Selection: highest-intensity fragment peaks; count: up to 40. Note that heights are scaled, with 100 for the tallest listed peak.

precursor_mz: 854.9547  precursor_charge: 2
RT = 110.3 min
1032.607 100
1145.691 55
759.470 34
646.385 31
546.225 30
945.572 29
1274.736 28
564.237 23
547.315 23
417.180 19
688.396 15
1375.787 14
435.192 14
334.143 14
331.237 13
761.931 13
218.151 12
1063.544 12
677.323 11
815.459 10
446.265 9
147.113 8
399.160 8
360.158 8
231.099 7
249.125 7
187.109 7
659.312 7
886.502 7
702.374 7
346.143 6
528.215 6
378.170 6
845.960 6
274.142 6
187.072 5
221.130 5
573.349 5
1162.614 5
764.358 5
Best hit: ADFTEISK(cm)IVTDLAK
Conf.: fair
Labelled peaks: 147.113 is y1; 187.072 is b2; 218.151 is y2; 221.130 is internal FT-CO; 231.099 is internal TE; 249.125 is internal FT; 274.142 is internal SK(cm); 331.237 is y3; 334.143 is b3; 360.158 is internal FTE-H2O; 378.170 is internal FTE; 417.180 is b4-H2O; 435.192 is b4; 446.265 is y4; 546.225 is b5-H2O; 547.315 is y5; 564.237 is b5; 573.349 is y10^2+; 646.385 is y6; 659.312 is b6-H2O; 677.323 is b6; 688.396 is y12^2+; 759.470 is y7; 761.931 is y13^2+; 764.358 is b7; 845.960 is prec-H2O^2+; 945.572 is y8; 1032.607 is y9; 1063.544 is b9; 1145.691 is y10; 1162.614 is b10; 1274.736 is y11; 1375.787 is y12

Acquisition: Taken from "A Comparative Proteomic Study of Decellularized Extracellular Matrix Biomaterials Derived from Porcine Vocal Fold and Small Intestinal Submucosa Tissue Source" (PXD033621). This sample is of Sus scrofa origin. Sample conditions: material: small intestinal submucosa; treatment: decellularized (commercial). The digest was prepared with trypsin. Data were collected on Orbitrap Fusion.